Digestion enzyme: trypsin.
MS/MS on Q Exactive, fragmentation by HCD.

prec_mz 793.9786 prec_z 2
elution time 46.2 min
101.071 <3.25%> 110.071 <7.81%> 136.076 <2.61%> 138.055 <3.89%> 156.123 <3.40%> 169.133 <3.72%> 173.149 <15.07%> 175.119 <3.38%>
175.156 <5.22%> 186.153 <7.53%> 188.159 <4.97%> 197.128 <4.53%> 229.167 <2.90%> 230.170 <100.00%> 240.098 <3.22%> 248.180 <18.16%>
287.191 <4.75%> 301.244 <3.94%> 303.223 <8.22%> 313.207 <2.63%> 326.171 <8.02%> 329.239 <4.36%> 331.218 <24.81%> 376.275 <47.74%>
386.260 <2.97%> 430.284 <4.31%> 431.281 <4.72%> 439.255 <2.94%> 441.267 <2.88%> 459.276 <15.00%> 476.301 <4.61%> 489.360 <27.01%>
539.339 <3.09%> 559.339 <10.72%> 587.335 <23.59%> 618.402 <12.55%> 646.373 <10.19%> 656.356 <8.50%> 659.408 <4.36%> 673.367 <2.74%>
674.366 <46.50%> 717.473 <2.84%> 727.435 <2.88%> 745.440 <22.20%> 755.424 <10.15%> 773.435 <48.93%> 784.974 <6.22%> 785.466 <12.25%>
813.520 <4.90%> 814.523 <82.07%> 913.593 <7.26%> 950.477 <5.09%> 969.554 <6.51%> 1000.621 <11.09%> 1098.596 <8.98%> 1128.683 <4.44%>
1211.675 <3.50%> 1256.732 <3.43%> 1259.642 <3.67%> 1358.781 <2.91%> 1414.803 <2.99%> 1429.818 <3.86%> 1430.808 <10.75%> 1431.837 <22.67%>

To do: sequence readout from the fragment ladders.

In neutral form, the 2+ precursor at m/z 793.9786 has a mass of 1585.943 Da.

Take water plus a proton (19.018) as the start and read the y series from the C-terminus:
y1 376.275: +357.257 = K(+229.16)
y2 489.360: +113.085 = L/I
y3 618.402: +129.042 = E
y4 717.473: +99.071 = V
y5 814.523: +97.050 = P
y6 913.593: +99.070 = V
y7 1000.621: +87.028 = S
y8 1128.683: +128.062 = Q
y9 1256.732: +128.049 = Q
From the last y ion up to MH+: 330.22 = T with the terminal +229.16

b series, N-terminal end first, starting from the mass of a proton (1.007):
b1 331.218: +330.211 = T with the terminal +229.16
b2 459.276: +128.058 = Q
b3 587.335: +128.059 = Q
b4 674.366: +87.031 = S
b5 773.435: +99.069 = V
b7 969.554: +196.119 = a gap (could be P + V, in either order)
b8 1098.596: +129.042 = E
b9 1211.675: +113.079 = L/I
Final b -> MH+ less water: 357.26 = K(+229.16)

[TMT6plex]-TQQSVPVELK[TMT6plex] is the matched peptide, and its calculated mass is 1585.945 Da. Caveat: nothing in these steps tells L from I.

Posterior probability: 99%
Fragment matches: {"101.071": "immonium Q", "169.133": "VP-28 internal", "197.128": "VP internal", "230.170": "cleaved tag", "303.223": "a1", "326.171": "PVE internal", "331.218": "b1", "376.275": "y1", "431.281": "a2", "439.255": "PVEL internal", "441.267": "b2-18", "459.276": "b2", "489.360": "y2", "559.339": "a3", "587.335": "b3", "618.402": "y3", "646.373": "a4", "656.356": "b4-18", "674.366": "b4", "717.473": "y4", "745.440": "a5", "755.424": "b5-18", "773.435": "b5", "784.974": "precursor-18(2+)", "785.466": "precursor-17(2+)", "814.523": "y5", "913.593": "y6", "969.554": "b7", "1000.621": "y7", "1098.596": "b8", "1128.683": "y8", "1211.675": "b9", "1256.732": "y9"}